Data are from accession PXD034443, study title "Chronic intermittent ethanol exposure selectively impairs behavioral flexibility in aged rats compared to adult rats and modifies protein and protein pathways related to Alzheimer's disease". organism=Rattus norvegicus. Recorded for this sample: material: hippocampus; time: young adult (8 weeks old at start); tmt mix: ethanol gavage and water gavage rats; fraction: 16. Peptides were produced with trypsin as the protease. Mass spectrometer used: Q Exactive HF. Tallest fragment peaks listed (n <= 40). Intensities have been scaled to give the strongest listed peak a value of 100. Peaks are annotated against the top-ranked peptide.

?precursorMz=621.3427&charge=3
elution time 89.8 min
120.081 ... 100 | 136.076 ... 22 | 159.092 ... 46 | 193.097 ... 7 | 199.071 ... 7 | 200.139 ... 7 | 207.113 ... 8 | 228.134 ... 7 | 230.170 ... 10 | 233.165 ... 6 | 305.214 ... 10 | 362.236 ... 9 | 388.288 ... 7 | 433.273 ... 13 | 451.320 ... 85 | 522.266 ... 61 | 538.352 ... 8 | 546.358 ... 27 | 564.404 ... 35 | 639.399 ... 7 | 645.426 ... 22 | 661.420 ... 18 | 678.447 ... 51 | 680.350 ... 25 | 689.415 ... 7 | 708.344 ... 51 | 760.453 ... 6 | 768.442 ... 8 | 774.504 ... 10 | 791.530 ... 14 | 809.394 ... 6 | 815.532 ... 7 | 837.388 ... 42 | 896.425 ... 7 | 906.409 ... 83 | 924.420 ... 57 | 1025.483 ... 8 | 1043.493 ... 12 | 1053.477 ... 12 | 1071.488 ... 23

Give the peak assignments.
451.320 = y1+ +K(+304.21), 564.404 = y2+ +L, 678.447 = y3+ +N, 791.530 = y4+ +L, 362.236 = b1+ +(+304.21)-G, 522.266 = b2+ +C(+57.02), 708.344 = b3+ +W, 837.388 = b4+ +E, 924.420 = b5+ +S, 1071.488 = b6+ +F, 661.420 = y3-NH3+, 774.504 = y4-NH3+, 906.409 = b5-H2O+, 1053.477 = b6-H2O+, 680.350 = a3+, 809.394 = a4+, 896.425 = a5+, 1043.493 = a6+, 200.139 = int LN-CO, 228.134 = int LN, 120.081 = Imm-F, 159.092 = Imm-W, 305.214 = cleaved tag

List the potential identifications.
(+304.21)-GC(+57.02)WESFLNLK(+304.21)
Posterior probability: 99%
Runners-up: n/a

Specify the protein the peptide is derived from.
Ankyrin repeat and IBR domain-containing protein 1 (Ankib1, D4A731), residues 359 to 368.

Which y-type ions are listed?
y1, y2, y3 and y4.